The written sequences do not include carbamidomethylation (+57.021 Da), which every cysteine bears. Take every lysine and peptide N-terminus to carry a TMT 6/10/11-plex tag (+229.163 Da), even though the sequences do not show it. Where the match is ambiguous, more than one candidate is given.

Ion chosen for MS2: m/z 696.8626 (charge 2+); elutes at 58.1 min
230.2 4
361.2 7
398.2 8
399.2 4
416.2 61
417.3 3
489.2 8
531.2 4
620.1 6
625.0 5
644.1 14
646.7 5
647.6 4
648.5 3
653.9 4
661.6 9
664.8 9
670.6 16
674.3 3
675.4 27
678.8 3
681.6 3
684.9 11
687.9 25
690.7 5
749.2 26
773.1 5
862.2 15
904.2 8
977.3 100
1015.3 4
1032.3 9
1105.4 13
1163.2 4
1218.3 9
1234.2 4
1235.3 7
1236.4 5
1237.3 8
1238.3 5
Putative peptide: MQMEIDQLR [near certain]
Elemental formula: C55[13C]4H102N15[15N]O18S2
Theoretical neutral mass: 1391.7104 Da
Mass error: +0.2 ppm
Bond coverage: 8 of 8
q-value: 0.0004
Protein match: Liprin-alpha-3 (Ppfia3, P60469)
Taxon: Mus musculus
Measured neutral mass: 1391.711 Da
Order not shown by the fragments: none
Interpreted peaks: 361.2 b1, 398.2 y3-H2O, 416.2 y3, 417.3 y3 isotope, 489.2 b2, 531.2 y4, 620.1 b3, 644.1 y5, 687.9 prec-H2O^2, 749.2 b4, 773.1 y6, 862.2 b5, 904.2 y7, 977.3 b6, 1015.3 y8-NH3, 1032.3 y8, 1105.4 b7, 1218.3 b8

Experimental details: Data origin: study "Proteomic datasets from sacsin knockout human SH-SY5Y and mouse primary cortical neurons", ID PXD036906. The sample was obtained from Mus musculus. The protease here was trypsin. Fragmentation mode: CID. Fragment masses are of low resolution, good to about 0.5 m/z.